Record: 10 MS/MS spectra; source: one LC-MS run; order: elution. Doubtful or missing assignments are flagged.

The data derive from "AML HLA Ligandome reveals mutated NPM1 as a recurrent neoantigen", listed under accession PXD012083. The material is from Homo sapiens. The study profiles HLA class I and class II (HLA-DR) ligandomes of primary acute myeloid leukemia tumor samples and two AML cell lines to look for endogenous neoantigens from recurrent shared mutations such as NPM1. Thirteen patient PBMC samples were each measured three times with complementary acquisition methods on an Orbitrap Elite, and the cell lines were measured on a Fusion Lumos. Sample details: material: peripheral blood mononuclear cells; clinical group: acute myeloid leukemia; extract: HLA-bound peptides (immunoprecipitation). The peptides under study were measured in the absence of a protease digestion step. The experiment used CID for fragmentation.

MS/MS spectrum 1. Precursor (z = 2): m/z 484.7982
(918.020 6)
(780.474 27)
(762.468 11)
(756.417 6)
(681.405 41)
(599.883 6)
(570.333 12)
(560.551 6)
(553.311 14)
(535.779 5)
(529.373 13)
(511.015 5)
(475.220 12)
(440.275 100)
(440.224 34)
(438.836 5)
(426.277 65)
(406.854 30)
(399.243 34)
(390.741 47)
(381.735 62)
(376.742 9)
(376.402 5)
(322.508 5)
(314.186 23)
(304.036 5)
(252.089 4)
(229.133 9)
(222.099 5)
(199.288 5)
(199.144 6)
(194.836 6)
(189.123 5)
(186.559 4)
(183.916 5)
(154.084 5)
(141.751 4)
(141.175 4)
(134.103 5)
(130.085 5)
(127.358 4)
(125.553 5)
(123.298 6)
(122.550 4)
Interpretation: RPADIKVVA
Probability: 99%
PTMs: none; Matched intensity: 56%; From protein: Phospholipase B1, membrane-associated (PLB1, Q6P1J6); Protein's organism: Homo sapiens
Explained peaks: 189.123 y_2, 529.373 y_5, 440.224 b_4, 553.311 b_5, 681.405 b_6, 780.474 b_7, 390.741 b_7++, 440.275 b_8++, 314.186 y_6-NH3++, 762.468 b_7-H2O, 381.735 b_7-H2O++, 199.144 internal-VV

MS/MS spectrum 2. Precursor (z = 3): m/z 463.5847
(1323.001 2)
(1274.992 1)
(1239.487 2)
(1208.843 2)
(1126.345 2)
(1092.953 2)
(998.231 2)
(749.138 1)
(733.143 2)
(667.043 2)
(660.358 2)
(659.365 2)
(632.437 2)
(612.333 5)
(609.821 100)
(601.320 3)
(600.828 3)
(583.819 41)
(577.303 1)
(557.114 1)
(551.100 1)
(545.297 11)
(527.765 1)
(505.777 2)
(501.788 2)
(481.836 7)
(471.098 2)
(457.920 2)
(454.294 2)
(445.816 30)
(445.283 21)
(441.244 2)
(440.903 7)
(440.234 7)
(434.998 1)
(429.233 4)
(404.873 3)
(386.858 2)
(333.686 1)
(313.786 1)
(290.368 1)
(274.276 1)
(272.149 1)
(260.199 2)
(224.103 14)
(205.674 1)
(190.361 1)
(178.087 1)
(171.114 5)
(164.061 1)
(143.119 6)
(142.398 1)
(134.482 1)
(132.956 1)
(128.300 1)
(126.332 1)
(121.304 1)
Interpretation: AVESRVTQEEIK
Probability: 99%
PTMs: none; Matched intensity: 42%; From protein: Histone deacetylase complex subunit SAP18 (SAP18, O00422); Protein's organism: Homo sapiens
Explained peaks: 260.199 y_2, 501.788 y_8++, 545.297 y_9++, 609.821 y_10++, 659.365 y_11++, 171.114 b_2, 272.149 b_5++, 600.828 y_10-H2O++, 601.320 y_10-NH3++, 143.119 a_2, 457.920 p-NH3+++

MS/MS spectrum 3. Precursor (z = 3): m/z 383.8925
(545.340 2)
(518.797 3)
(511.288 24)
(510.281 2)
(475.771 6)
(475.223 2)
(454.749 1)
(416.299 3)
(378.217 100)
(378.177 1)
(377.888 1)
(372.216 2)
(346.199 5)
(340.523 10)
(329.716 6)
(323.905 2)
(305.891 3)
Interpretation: KAYEIEKRL
Probability: 99%
PTMs: none; Matched intensity: 83%; From protein: Histone lysine demethylase PHF8 (PHF8, Q9UPP1); Protein's organism: Homo sapiens
Explained peaks: 416.299 y_3, 545.340 y_4, 329.716 y_5++, 475.771 y_7++, 511.288 y_8++, 475.223 b_4-NH3, 377.888 p-H2O+++, 378.217 p-NH3+++

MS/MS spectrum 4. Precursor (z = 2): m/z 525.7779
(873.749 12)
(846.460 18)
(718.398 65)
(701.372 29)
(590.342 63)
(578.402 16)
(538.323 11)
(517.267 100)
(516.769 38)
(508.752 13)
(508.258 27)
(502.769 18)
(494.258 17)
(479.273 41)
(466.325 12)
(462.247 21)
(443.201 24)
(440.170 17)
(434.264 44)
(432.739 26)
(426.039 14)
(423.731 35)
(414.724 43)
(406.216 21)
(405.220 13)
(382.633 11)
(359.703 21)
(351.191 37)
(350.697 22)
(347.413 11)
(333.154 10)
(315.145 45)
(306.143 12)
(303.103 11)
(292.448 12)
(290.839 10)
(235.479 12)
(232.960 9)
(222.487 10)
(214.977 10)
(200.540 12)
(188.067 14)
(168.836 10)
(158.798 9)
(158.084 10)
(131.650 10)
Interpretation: RTFGKQQW
Probability: 80%
Explained peaks: 333.154 y_2, 405.220 b_3, 462.247 b_4, 590.342 b_5, 718.398 b_6, 359.703 b_6++, 846.460 b_7, 423.731 b_7++, 315.145 y_2-H2O, 443.201 y_3-H2O, 701.372 b_6-NH3, 350.697 b_6-H2O++, 351.191 b_6-NH3++, 414.724 b_7-H2O++, 516.769 p-H2O++, 517.267 p-NH3++, 306.143 internal-TFG

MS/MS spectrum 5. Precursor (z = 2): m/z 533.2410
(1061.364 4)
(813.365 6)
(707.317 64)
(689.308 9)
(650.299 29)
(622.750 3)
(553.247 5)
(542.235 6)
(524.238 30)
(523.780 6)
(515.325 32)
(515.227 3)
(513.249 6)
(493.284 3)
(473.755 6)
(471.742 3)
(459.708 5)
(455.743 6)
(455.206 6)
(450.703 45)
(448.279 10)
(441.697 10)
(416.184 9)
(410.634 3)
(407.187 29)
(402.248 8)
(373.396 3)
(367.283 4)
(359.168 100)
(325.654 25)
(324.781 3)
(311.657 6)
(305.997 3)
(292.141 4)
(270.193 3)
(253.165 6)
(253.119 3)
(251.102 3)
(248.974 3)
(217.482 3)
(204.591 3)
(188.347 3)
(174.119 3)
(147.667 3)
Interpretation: RSDPGHYSF
Probability: 99%
PTMs: none; Matched intensity: 73%; From protein: Proteasome subunit beta type-8 (PSMB8, P28062); Protein's organism: Homo sapiens
Explained peaks: 253.119 y_2, 416.184 y_3, 553.247 y_4, 707.317 y_6, 359.168 b_3, 650.299 b_6, 325.654 b_6++, 813.365 b_7, 407.187 b_7++, 450.703 b_8++, 689.308 y_6-H2O, 441.697 b_8-H2O++, 524.238 p-H2O++, 251.102 internal-YS, 292.141 internal-PGH, 455.206 internal-PGHY, 542.235 internal-PGHYS

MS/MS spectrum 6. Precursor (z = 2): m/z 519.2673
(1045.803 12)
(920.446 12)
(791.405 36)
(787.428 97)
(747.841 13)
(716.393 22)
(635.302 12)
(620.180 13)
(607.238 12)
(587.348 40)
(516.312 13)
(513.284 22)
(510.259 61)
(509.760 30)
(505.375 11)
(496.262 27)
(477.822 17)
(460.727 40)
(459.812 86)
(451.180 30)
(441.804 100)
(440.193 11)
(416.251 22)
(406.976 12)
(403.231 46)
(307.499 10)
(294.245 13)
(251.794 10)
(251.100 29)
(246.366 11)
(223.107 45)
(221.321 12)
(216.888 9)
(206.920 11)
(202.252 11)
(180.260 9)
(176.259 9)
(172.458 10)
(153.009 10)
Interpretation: SYAEALREV
Probability: 99%
PTMs: none; Matched intensity: 48%
Explained peaks: 403.231 y_3, 516.312 y_4, 587.348 y_5, 716.393 y_6, 787.428 y_7, 251.100 b_2, 451.180 b_4, 635.302 b_6, 791.405 b_7, 920.446 b_8, 460.727 b_8++, 223.107 a_2, 510.259 p-H2O++

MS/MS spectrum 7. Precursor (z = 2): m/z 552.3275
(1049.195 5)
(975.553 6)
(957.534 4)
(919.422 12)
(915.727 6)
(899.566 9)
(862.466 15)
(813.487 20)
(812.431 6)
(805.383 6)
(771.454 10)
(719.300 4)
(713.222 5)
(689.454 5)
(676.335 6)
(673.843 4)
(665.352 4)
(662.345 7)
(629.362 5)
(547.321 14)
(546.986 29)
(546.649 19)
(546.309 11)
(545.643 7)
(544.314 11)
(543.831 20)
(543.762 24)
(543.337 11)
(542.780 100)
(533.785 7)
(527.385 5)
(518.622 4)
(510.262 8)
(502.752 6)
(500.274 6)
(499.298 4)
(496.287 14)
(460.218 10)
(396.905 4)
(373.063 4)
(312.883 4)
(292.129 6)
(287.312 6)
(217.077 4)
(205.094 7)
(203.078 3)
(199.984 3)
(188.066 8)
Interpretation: KISLISEKW
Probability: 90%
PTMs: none; Matched intensity: 12%; From protein: Inhibitor of nuclear factor kappa-B kinase-interacting protein (IKBIP, Q70UQ0); Protein's organism: Homo sapiens
Explained peaks: 205.094 y_1, 662.345 y_5, 862.466 y_7, 975.553 y_8, 771.454 b_7, 899.566 b_8, 957.534 y_8-H2O

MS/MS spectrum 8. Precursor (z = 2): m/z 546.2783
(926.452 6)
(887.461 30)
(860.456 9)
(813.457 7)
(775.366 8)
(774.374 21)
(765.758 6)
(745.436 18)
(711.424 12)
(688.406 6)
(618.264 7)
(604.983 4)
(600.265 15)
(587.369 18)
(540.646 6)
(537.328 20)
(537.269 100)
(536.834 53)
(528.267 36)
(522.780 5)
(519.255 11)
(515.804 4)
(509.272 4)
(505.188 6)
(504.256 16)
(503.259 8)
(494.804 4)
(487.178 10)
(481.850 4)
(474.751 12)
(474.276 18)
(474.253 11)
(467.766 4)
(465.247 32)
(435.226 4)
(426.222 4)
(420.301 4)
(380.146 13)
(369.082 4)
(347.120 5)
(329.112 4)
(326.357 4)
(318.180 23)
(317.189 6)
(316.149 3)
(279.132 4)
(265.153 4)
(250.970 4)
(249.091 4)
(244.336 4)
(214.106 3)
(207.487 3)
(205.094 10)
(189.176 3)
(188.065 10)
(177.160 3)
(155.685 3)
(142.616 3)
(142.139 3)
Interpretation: GSSDGTIRLW
Probability: 90%
PTMs: none; Matched intensity: 54%
Explained peaks: 205.094 y_1, 318.180 y_2, 474.276 y_3, 587.369 y_4, 688.406 y_5, 745.436 y_6, 860.456 y_7, 474.253 y_8++, 347.120 b_4, 505.188 b_6, 618.264 b_7, 774.374 b_8, 887.461 b_9, 465.247 y_8-H2O++, 329.112 b_4-H2O, 487.178 b_6-H2O, 600.265 b_7-H2O, 435.226 b_9-H2O++, 537.269 p-H2O++, 474.751 y_8++ isotope

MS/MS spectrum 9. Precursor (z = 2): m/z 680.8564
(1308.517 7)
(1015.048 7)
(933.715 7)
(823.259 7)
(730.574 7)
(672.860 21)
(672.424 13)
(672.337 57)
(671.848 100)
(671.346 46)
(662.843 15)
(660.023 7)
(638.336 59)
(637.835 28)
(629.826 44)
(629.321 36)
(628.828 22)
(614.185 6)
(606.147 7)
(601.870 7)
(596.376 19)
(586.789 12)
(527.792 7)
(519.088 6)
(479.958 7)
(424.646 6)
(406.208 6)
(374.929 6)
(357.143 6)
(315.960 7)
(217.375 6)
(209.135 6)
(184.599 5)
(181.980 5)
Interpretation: no reliable match

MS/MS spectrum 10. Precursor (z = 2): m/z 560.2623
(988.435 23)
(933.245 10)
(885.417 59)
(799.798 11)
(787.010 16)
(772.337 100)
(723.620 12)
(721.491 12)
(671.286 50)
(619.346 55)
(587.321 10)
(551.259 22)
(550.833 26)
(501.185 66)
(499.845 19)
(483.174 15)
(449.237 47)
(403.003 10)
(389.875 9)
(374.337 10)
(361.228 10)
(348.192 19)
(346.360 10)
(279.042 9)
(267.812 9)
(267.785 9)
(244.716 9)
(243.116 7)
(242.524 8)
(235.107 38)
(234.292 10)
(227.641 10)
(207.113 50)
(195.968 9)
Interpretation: SFLTM(+15.99)GYVW
Probability: 85%
PTMs: oxidation on M5; Matched intensity: 49%; From protein: Indoleamine 2,3-dioxygenase 2 (IDO2, Q6ZQW0); Protein's organism: Homo sapiens
Explained peaks: 671.286 y_5, 772.337 y_6, 885.417 y_7, 235.107 b_2, 348.192 b_3, 449.237 b_4, 207.113 a_2, 551.259 p-H2O++